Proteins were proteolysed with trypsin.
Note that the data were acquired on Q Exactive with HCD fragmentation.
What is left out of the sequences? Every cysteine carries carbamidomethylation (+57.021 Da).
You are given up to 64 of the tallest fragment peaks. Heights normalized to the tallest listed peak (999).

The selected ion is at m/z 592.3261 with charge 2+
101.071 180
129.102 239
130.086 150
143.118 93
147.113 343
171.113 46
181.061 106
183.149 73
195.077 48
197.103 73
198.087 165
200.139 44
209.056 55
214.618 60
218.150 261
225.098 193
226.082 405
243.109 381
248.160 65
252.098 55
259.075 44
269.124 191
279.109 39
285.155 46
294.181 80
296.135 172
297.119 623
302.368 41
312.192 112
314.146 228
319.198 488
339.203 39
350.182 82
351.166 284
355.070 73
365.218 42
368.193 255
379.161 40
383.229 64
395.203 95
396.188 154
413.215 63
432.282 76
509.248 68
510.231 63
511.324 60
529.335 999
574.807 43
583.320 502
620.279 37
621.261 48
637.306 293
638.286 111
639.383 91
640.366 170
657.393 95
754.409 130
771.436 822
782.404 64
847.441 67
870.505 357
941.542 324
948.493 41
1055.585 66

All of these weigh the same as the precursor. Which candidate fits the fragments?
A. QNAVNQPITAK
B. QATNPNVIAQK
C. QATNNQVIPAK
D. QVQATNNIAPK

It's A: QNAVNQPITAK. b and y ions that find a matching peak: 13 for A, 2 for B, 3 for C and 2 for D.

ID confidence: 99%
Annotation:
y(1)	147.11
y(2)	218.15
y(3)	319.20
y(4)	432.28
y(5)	529.34
y(6)	657.39
y(7)	771.44
y(8)	870.51
y(9)	941.54
y(10)	1055.59
b(2)	243.11
b(3)	314.15
b(4)	413.22
y(1)-18	129.10
y(1)-17	130.09
y(2)-18	200.14
y(5)-18	511.32
y(6)-18	639.38
y(6)-17	640.37
y(7)-17	754.41
b(2)-18	225.10
b(2)-17	226.08
b(3)-18	296.14
b(3)-17	297.12
b(4)-18	395.20
b(4)-17	396.19
b(5)-18	509.25
b(5)-17	510.23
b(6)-18	637.31
b(6)-17	638.29
b(8)-18	847.44
b(9)-18	948.49
a(1)	101.07
precursor-18^2+	583.32
int. AV-28	143.12
int. AV	171.11
int. NAV	285.16
int. PIT-18	294.18
int. PIT	312.19
int. QPI	339.20
int. PITA	383.23